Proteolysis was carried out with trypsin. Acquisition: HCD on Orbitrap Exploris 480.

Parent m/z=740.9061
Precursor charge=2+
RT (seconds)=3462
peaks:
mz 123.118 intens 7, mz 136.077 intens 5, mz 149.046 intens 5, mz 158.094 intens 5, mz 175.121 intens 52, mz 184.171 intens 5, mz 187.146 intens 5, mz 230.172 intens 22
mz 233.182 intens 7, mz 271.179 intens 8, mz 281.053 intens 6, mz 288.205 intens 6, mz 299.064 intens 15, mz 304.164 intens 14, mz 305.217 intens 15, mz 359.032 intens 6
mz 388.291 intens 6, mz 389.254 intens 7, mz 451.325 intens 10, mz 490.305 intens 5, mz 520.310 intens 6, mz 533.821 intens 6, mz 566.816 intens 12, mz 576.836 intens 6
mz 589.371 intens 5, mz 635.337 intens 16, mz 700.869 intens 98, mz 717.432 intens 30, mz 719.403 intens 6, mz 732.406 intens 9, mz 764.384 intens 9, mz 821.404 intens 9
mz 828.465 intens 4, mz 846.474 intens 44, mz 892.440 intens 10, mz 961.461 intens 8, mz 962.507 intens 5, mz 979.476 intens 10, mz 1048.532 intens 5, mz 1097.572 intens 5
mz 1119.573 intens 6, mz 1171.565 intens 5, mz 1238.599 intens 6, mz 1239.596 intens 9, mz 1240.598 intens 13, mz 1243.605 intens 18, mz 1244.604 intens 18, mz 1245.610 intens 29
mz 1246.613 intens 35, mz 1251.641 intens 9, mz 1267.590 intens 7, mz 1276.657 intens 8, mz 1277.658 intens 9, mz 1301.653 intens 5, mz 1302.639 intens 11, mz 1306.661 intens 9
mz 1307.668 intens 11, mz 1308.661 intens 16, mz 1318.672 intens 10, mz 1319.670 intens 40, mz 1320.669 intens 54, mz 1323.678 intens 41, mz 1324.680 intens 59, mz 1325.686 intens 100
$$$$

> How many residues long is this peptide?
12 residues long.

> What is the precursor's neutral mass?
From (m/z − 1.00728) × 2 we get 1479.798 Da.

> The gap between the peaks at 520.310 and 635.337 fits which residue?
The peaks are 115.027 apart, matching aspartate (D) with residue mass 115.027.

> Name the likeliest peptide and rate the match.
[+304.2071]-GASDEGASLTLR
Confidence: 0.99
Also possible: none

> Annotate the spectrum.
m/z 158.094: y(1)-NH3
m/z 175.121: y(1)
m/z 271.179: y(2)-NH3
m/z 288.205: y(2)
m/z 305.217: whole tag
m/z 389.254: y(3)
m/z 520.310: b(3)
m/z 589.371: y(5)
m/z 635.337: b(4)
m/z 717.432: y(7)
m/z 764.384: b(5)
m/z 821.404: b(6)
m/z 828.465: y(8)-H2O
m/z 846.474: y(8)
m/z 892.440: b(7)
m/z 961.461: b(8)-H2O
m/z 979.476: b(8)
m/z 1048.532: y(10)
m/z 1119.573: y(11)

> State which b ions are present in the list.
b3, b4, b5, b6, b7 and b8.